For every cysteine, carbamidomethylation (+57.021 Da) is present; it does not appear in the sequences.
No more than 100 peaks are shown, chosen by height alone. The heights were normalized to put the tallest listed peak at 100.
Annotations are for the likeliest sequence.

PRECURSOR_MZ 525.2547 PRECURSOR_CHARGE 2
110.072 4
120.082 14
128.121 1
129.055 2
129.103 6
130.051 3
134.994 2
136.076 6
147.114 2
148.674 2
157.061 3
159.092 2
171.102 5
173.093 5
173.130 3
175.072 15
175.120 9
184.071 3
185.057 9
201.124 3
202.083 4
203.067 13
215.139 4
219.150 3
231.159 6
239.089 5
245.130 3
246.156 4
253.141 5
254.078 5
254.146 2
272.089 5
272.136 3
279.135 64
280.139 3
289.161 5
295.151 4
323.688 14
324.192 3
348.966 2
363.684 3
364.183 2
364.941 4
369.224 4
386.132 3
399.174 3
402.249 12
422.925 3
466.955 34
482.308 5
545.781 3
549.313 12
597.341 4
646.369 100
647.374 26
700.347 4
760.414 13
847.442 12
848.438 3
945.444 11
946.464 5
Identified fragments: 175.120 -> y1, 289.161 -> y2, 402.249 -> y3, 549.313 -> y4, 646.369 -> y5, 323.688 -> y5++, 760.414 -> y6, 847.442 -> y7, 203.067 -> b2, 272.136 -> y2-NH3, 185.057 -> b2-H2O, 272.089 -> b3-H2O, 386.132 -> b4-H2O, 175.072 -> a2, 184.071 -> internal SN-H2O, 202.083 -> internal SN, 245.130 -> internal PF, 120.082 -> imm F, 324.192 -> y5++ iso1, 647.374 -> y5 iso1, 848.438 -> y7 iso1
Proposed sequence: DSSNPFLNR (confident, 99%)
Modified residues: none; Elemental formula: C44H68N14O16; Theoretical neutral mass: 1048.4938 Da; Intensity explained: 54%; Cleavages seen: 7 of 8; Protein match: Carbonic anhydrase-related protein 10 (CA10, Q9NS85); Residues: 190-198; Precursor neutral mass: 1048.495 Da; Stretches of unproven order: D1-S2

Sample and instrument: The sample material stems from Homo sapiens. Tandem mass spectra were obtained by HCD.